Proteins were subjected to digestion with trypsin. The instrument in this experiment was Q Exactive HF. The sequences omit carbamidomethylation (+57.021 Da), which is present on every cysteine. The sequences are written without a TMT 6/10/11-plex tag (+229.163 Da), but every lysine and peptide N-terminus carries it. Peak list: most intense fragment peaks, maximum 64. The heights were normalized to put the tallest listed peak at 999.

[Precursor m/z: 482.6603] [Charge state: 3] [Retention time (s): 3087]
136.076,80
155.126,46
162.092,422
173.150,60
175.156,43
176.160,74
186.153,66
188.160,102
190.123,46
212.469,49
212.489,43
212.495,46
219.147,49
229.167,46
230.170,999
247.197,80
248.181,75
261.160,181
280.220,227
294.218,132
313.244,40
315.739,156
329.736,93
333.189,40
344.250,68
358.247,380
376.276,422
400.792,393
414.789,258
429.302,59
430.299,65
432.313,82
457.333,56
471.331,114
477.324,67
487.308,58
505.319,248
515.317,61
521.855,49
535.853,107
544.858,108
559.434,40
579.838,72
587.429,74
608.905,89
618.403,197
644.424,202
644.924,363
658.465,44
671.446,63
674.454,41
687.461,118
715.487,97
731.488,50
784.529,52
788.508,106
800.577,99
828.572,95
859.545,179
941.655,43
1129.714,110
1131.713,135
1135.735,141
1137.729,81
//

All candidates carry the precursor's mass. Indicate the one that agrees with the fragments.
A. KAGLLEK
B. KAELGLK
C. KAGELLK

The answer is A, KAGLLEK. For the b and y ions, the match counts are 17 for A, 8 for B and 11 for C.

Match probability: 99%
Ions assigned: 230.170 intact tag, 294.218 b1++, 329.736 b2++, 358.247 b3++, 376.276 y1, 414.789 b4++, 471.331 b5++, 487.308 y2-H2O, 505.319 y2, 535.853 b6++, 559.434 a1, 587.429 b1, 618.403 y3, 658.465 b2, 715.487 b3, 731.488 y4, 788.508 y5, 800.577 a4, 828.572 b4, 859.545 y6, 941.655 b5